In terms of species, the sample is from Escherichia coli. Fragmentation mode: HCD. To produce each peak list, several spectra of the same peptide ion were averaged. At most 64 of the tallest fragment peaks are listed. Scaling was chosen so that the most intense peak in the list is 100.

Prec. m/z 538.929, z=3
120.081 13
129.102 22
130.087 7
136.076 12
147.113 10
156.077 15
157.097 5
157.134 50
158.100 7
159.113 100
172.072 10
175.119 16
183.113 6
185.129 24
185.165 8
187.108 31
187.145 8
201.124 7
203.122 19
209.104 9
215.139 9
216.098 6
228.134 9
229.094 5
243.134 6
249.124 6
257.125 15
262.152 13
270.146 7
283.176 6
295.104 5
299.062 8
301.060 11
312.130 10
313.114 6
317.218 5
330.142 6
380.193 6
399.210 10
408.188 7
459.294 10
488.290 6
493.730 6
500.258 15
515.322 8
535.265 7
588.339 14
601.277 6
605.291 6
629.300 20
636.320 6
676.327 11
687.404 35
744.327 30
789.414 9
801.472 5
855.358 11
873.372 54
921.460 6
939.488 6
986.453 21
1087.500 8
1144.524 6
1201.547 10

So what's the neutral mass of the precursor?
1613.765 Da, from (m/z − 1.00728) × 3.

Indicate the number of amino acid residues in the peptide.
Residues: 15.

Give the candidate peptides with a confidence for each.
SVINGGTIEDETHSR
Confidence: secure

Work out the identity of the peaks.
159.113,a2
172.072,NG internal
175.119,y1
187.108,b2
187.145,TI-CO internal
215.139,TI internal
216.098,GGT internal
228.134,IN internal
229.094,NGG internal
243.134,IE internal
262.152,y2
330.142,NGGT internal
399.210,y3
493.730,y8 2+
500.258,y4
601.277,y11 2+
744.327,y6
855.358,y7-H2O
873.372,y7
1087.500,y9
1144.524,y10
1201.547,y11

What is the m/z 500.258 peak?
m/z 500.258: y4, the last 4 residues (THSR), charge 1+.

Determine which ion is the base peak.
m/z 159.113 is labelled a2, which refers to the first 2 residues (SV), charge 1+, minus CO.

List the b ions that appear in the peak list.
b2.

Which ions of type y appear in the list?
y1, y2, y3, y4, y6, y7, y8, y9, y10 and y11.